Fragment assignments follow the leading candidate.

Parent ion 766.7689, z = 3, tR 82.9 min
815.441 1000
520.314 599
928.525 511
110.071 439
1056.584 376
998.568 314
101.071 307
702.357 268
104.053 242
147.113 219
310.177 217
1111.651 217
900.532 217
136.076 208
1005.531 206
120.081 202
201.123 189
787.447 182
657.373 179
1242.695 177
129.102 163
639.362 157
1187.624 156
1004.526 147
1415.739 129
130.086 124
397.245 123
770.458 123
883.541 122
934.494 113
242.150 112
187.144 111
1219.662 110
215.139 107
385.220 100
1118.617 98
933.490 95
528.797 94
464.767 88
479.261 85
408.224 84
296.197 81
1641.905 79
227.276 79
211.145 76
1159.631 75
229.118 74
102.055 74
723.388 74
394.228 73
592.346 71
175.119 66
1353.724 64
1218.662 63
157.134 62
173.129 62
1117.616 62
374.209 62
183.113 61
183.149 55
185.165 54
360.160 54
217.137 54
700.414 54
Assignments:
y1 147.113
y2 310.177
y4 520.314
y5 657.373
y6 770.458
y7 883.541
y8 998.568
y9 1111.651
y10 1242.695
b2 229.118
b3 385.220
b6 702.357
b7 815.441
b7^2 408.224
b8 928.525
b8^2 464.767
b9 1056.584
b9^2 528.797
b10 1187.624
b12 1415.739
b14 1641.905
y1-18 129.102
y1-17 130.086
y11-17 1353.724
a2 201.123
a7 787.447
a8 900.532
a10 1159.631
int. PI-28 183.149
int. PI 211.145
int. IQ 242.150
int. MLD 360.160
int. PIY 374.209
int. DLLH 479.261
Imm-Q 101.071
Imm-M 104.053
Imm-H 110.071
Imm-Y 136.076
Best match: DLRPYGLIQMLDLLHPIYK [probable, 90%]
Formula: C108H172N26O27S
Error: +10.6 ppm
Intensity explained: 76%
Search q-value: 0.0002
Termini: one end was not made by the enzyme
Residues whose order the peaks leave open: D1-L2, P4-G6, P16-I17

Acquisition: Protease for the digest: trypsin. Ions fragmented via HCD.